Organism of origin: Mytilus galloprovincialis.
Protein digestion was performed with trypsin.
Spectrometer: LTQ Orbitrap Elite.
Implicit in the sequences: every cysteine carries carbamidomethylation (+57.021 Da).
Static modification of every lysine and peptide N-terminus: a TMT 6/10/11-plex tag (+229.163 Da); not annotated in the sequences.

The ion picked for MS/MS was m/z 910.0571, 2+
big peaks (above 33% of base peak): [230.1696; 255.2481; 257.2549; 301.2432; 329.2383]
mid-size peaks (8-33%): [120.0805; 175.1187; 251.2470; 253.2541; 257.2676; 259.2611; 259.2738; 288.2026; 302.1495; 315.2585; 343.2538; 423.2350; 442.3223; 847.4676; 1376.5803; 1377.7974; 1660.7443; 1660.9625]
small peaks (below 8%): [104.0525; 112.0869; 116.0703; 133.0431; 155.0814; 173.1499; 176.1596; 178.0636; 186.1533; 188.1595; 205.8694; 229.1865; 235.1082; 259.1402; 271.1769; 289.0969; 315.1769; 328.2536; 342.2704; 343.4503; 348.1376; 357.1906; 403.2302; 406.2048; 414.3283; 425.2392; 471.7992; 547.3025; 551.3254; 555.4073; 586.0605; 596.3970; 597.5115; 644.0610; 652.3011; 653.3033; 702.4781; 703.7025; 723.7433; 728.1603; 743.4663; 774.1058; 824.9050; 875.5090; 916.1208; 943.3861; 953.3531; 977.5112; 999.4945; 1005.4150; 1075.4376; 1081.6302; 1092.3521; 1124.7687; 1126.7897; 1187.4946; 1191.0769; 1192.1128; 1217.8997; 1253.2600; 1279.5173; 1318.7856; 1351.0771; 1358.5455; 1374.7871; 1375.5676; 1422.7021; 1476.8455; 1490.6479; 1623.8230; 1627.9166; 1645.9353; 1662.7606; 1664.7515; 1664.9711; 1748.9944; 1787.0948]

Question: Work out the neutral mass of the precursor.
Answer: Evaluating 2 × (m/z − 1.00728) gives 1818.100 Da.

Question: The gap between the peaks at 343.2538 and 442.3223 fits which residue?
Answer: Between the peaks lies a gap of 99.0685, matching valine (V), for which the residue mass is 99.0684.

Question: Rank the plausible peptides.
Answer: IVLFIEKDDIR
Match probability: 0.99

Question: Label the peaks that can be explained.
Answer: imm. R-NH3 (112.09), imm. F (120.08), y1 (175.12), whole tag (230.17), y2-NH3 (271.18), y2 (288.20), a1 (315.26), b1 (343.25), y3 (403.23), a2 (414.33), b2 (442.32), b3 (555.41), b4 (702.48), y5 (875.51), y9 (1377.80), y10 (1476.85)

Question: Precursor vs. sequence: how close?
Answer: Error in ppm: -1.3 (calculated m/z 910.0583).

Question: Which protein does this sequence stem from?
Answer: VWFD domain-containing protein (MGAL_10B092382A, A0A8B6HNF8), residues 1960 to 1970; it is shared, with other genes numbering 2.